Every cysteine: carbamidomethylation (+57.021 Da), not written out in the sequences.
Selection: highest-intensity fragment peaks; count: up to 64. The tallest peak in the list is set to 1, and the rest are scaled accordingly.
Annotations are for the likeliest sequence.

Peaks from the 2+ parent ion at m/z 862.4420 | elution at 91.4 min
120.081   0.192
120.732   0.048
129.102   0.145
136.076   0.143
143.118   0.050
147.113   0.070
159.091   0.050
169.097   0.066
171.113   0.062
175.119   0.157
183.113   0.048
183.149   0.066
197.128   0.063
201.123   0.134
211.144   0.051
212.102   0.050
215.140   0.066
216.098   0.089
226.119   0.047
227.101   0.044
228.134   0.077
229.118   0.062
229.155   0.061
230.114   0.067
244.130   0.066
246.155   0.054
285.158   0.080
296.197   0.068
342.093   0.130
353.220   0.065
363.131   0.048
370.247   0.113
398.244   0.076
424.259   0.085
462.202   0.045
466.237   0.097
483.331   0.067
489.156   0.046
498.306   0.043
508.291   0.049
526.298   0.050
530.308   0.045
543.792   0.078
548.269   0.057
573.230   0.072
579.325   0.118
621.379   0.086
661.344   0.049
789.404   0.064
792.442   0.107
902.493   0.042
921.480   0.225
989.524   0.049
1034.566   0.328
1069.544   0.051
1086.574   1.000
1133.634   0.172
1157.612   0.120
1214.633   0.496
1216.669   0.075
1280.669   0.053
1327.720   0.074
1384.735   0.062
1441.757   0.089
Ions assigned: 1034.566 is y9 | 921.480 is y8 | 1133.634 is y10 | 175.119 is y1 | 136.076 is Y immonium | 201.123 is a2 | 579.325 is y5 | 792.442 is y7 | 466.237 is y4 | 1216.669 is y11-CH4SO | 573.230 is b5-H2O | 789.404 is y14-NH3^2 | 229.118 is b2 | 246.155 is y2 | 1280.669 is y11 | 363.131 is SQM[Oxidation] internal | 462.202 is VSQM[Oxidation] internal
Peptide: EVSQM[Oxidation]VIENVLGYAR [99%]
Modifications: oxidation on M5
Molecular formula: C74H122N20O25S
Precursor mass error: +4.9 ppm
Share of listed intensity explained: 30%
Precursor neutral mass: 1722.869 Da
Probably mixed in: LGLGGLGAPSLQMLNAGR (2+), giving 171.113 is b2 | 530.308 is y5 | 661.344 is y6 | 902.493 is y8 | 989.524 is y9 | 1086.574 is y10 | 1157.612 is y11 | 1214.633 is y12 | 1327.720 is y13 | 1384.735 is y14 | 1441.757 is y15

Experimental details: Biological source: Sporothrix sp. Digestion enzyme: trypsin. Mass spectrometer: Orbitrap Exploris 480. Fragmentation method: HCD.